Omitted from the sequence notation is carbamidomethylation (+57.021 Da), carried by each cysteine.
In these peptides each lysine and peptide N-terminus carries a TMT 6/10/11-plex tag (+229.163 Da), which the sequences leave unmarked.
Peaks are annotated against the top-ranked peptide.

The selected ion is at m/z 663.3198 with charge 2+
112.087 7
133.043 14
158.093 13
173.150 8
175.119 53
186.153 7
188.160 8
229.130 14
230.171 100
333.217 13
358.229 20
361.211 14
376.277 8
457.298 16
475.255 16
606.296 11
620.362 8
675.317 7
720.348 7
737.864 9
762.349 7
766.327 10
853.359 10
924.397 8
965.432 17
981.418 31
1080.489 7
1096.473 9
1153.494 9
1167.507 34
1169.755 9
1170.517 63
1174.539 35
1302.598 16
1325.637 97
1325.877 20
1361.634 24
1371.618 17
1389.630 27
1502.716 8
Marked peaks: 175.119 y1 | 720.348 y7 | 965.432 y9 | 361.211 b1 | 475.255 b2 | 606.296 b3 | 766.327 b4 | 853.359 b5 | 924.397 b6 | 981.418 b7 | 1080.489 b8 | 158.093 y1-NH3 | 229.130 y2-NH3 | 333.217 a1 | 1325.637 prec | 112.087 Imm-R-NH3 | 133.043 Imm-C(cam) | 230.171 cleaved tag
Match: MNMCSAGVAR (confidence 0.99)
Calculated monoisotopic mass: 1324.6253 Da
Mass error: -0.2 ppm
Matched intensity: 55%
Protein match: Methionine synthase (MTR, Q99707)
Taxon: Homo sapiens
Residues whose order the peaks leave open: none

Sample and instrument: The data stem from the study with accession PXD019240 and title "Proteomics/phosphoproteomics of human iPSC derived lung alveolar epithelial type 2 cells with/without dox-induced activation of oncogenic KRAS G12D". Sample origin: Homo sapiens. Sample conditions: strain: iPSC line with NKX2-1 GFP and SFTPC tdTomato reporters; material: iPSC-derived alveolar epithelial type 2 cells; genotype: doxycycline-inducible KRAS G12D in AAVS1; extract: whole proteome; tmt mix: doxycycline vs vehicle. Digestion enzyme: trypsin. The peptides were measured on Q Exactive HF-X. Processing: isotope clusters collapsed and converted to charge 1; other peaks left as measured.